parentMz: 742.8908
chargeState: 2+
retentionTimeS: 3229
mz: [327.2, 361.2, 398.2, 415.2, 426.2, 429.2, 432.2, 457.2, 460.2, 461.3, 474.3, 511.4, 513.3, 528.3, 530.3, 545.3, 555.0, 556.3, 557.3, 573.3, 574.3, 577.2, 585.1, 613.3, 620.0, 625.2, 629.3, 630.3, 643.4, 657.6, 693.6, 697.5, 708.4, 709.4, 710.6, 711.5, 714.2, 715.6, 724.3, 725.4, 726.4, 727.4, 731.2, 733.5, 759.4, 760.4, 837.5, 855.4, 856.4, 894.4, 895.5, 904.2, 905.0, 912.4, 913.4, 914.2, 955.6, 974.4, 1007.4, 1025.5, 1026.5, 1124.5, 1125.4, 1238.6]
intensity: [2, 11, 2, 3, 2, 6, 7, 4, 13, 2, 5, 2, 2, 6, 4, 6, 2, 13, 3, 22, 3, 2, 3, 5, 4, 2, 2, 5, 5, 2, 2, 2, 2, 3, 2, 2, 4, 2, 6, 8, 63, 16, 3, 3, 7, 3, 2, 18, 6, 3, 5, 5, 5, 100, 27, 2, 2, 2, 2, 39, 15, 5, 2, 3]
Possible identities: {"VFNVLGEPVDNGPK": "near certain, 99%"}
Chemical formula: C67H105N17O21
Precursor mass error: -0.0 ppm
Share of listed intensity explained: 79%
Measured neutral mass: 1483.767 Da
Interpreted peaks:
361.2	b3
415.2	y4
432.2	a4
460.2	b4
461.3	b4 iso1
530.3	y5
545.3	a5
556.3	b5-NH3
557.3	b5-NH3 iso1
573.3	b5
574.3	b5 iso1
613.3	b6-NH3
629.3	y6
630.3	b6
708.4	y7-H2O
709.4	y7-NH3
710.6	y7-NH3 iso1
726.4	y7
727.4	y7 iso1
759.4	b7
760.4	b7 iso1
855.4	y8
894.4	y9-H2O
912.4	y9
913.4	y9 iso1
955.6	b9
1025.5	y10
1026.5	y10 iso1
1124.5	y11
1125.4	y11 iso1
1238.6	y12

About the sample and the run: Enzyme used for proteolysis: trypsin. Which instrument and fragmentation? LTQ Orbitrap Velos and CID. Fragment m/z values are accurate only to about 0.5.